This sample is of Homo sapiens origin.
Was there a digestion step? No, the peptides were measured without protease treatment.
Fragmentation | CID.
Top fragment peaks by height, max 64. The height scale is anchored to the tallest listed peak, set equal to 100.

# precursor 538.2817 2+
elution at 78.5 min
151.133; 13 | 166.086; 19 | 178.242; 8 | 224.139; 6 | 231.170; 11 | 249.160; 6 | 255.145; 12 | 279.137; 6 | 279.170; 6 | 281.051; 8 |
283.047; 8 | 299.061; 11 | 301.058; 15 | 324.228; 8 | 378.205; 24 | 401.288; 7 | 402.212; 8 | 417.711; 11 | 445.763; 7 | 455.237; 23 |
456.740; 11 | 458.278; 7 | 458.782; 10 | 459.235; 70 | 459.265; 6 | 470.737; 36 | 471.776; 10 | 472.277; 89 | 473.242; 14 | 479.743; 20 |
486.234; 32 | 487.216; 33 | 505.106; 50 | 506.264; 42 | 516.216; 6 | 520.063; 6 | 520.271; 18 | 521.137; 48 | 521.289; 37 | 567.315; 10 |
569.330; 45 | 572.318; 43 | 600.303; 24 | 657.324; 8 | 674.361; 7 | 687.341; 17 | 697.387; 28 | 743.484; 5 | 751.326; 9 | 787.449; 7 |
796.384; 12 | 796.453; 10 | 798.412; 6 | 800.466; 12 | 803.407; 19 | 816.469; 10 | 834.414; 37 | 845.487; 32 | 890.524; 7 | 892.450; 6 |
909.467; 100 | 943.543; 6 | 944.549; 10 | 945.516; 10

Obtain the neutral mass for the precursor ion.
1074.549 Da, which is the difference m/z − 1.00728 multiplied by 2.

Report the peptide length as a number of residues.
9 residues long.

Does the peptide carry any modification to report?
No reportable modification.

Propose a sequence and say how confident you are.
QLFDLGFHV
Match probability: 99%

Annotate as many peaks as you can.
459.235 → y4
572.318 → y5
834.414 → y7
470.737 → b8-H2O++
487.216 → b4-NH3
486.234 → b4-H2O
600.303 → b5-NH3
455.237 → int. LGFH
479.743 → b8++
803.407 → b7-H2O
687.341 → y6
255.145 → y2
417.711 → y7++
402.212 → y3
657.324 → b6-NH3
224.139 → b2-H2O
Looks chimeric with: VLQDIQVM(ox)L, charge 2, m/z 537.80; its peaks: y2 279.137, y3 378.205, y4 506.264, b5 569.330, b6 697.387, b7 796.453